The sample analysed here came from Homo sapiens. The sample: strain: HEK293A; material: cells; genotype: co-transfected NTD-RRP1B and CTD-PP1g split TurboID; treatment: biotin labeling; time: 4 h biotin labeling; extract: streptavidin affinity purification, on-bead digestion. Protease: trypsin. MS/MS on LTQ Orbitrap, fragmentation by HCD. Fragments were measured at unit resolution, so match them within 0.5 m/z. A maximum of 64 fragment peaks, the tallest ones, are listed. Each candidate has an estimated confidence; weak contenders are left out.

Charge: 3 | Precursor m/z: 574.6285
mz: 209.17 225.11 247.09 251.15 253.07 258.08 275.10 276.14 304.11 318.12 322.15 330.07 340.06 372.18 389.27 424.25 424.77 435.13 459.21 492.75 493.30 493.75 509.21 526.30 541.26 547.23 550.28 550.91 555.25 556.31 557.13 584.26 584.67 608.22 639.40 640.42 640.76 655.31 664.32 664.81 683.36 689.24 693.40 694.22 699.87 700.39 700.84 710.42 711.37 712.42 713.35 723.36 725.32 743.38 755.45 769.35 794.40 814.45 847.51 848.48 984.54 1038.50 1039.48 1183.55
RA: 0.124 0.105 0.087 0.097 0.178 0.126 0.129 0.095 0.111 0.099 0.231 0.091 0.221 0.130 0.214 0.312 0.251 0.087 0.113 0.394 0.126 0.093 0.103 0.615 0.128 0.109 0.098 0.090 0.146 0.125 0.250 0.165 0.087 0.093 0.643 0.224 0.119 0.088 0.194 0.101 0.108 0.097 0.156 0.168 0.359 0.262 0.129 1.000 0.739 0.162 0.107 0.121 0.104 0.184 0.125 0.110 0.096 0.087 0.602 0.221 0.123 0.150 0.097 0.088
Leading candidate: HWALDDHHALHLTR - very strong
PTMs: none | Molecular formula: C77H112N26O20 | Calculated monoisotopic mass: 1720.8546 Da | Precursor error: +5.3 ppm | Explained intensity: 43% | Bond coverage: 10 of 13 | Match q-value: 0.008 | Species: Homo sapiens | Specificity: one end was not made by the enzyme
Fragment assignments: 710.42 y(6) | 639.40 y(5) | 526.30 y(4) | 847.51 y(7) | 492.75 y(8)²⁺ | 699.87 y(12)²⁺ | 424.25 y(7)²⁺ | 640.42 y(5)+i | 848.48 y(7)+i | 389.27 y(3) | 664.32 y(11)²⁺ | 693.40 y(6)-NH3 | 984.54 y(8) | 550.28 y(9)²⁺ | 276.14 y(2)